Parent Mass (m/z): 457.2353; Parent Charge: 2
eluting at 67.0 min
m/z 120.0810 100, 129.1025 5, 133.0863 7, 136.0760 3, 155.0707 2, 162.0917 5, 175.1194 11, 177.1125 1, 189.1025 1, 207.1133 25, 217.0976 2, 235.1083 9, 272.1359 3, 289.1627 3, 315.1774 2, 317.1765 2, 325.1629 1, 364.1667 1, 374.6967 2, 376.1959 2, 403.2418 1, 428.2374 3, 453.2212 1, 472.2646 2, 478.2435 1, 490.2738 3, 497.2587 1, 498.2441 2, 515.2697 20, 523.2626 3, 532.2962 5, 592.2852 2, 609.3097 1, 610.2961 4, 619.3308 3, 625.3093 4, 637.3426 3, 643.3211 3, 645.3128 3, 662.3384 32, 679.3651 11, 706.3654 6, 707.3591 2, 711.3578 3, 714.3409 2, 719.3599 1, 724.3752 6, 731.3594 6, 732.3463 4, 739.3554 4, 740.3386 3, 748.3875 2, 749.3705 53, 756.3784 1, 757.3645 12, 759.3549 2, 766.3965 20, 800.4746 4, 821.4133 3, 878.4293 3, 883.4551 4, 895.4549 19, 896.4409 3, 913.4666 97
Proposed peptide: FSFSRNR
ID confidence: 85%
Modifications: none
Precursor error: -0.6 ppm
Intensity explained: 74%
Backbone bonds with an ion: 5 of 6
Neutral mass: 912.456 Da
Residues whose order the peaks leave open: S4-R5
Annotation: 175.1194 (y1), 289.1627 (y2), 532.2962 (y4), 679.3651 (y5), 766.3965 (y6), 235.1083 (b2), 625.3093 (b5), 739.3554 (b6), 272.1359 (y2-NH3), 428.2374 (y3-NH3), 515.2697 (y4-NH3), 662.3384 (y5-NH3), 748.3875 (y6-H2O), 749.3705 (y6-NH3), 374.6967 (y6-H2O²⁺), 217.0976 (b2-H2O), 364.1667 (b3-H2O), 207.1133 (a2), 711.3578 (a6), 913.4666 (precursor), 478.2435 (internal SFSR), 120.0810 (immonium F)

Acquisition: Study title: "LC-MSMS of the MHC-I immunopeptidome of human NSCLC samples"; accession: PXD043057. Taxonomy: Homo sapiens. Sample conditions: material: lung tumor tissue; clinical group: non-small cell lung carcinoma; extract: MHC class I immunoprecipitation (W6/32), eluted peptides. A protease was not used on the sample before the peptides were measured. The instrument was orbitrap.